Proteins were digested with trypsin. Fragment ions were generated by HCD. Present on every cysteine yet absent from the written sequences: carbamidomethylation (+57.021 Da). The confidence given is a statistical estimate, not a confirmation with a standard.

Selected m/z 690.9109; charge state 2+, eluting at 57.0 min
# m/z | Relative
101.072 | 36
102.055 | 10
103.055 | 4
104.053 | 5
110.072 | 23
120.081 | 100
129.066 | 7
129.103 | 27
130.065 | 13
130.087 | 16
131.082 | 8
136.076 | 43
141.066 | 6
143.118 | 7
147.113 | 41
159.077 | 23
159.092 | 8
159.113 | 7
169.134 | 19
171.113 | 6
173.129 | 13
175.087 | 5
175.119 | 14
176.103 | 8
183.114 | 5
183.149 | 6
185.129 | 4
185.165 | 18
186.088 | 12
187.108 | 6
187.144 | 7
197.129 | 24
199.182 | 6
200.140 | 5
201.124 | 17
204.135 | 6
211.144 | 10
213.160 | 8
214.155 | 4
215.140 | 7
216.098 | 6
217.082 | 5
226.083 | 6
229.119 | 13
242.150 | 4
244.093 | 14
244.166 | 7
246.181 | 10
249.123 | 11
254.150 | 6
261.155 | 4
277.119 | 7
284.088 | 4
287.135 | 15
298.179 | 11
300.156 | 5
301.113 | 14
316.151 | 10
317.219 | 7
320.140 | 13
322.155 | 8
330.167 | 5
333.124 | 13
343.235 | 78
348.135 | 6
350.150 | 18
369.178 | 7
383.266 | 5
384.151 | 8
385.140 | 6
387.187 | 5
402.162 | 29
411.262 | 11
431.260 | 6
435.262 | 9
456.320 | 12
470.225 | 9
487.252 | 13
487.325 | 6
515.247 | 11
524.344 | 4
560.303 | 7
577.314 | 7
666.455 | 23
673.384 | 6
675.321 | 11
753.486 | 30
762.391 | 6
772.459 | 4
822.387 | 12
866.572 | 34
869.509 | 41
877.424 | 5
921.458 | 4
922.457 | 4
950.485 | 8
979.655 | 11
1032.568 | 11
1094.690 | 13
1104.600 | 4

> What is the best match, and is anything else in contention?
TGQDIISPLLPVK, probability 0.99

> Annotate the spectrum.
m/z 343.235: y3+
m/z 147.113: y1+
m/z 101.072: imm(Q)
m/z 866.572: y8+
m/z 753.486: y7+
m/z 402.162: b4+
m/z 129.103: y1-H2O+
m/z 666.455: y6+
m/z 159.077: b2+
m/z 130.087: y1-NH3+
m/z 287.135: b3+
m/z 301.113: internal-GQD
m/z 487.252: a5+
m/z 1094.690: y10+
m/z 456.320: y4+
m/z 515.247: b5+
m/z 979.655: y9+
m/z 411.262: internal-IISP
m/z 298.179: internal-ISP
m/z 246.181: y2+
m/z 384.151: b4-H2O+
m/z 131.082: a2+
m/z 141.066: b2-H2O+
m/z 385.140: b4-NH3+

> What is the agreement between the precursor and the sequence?
The theoretical m/z is 690.9085, which gives an error of +3.5 ppm.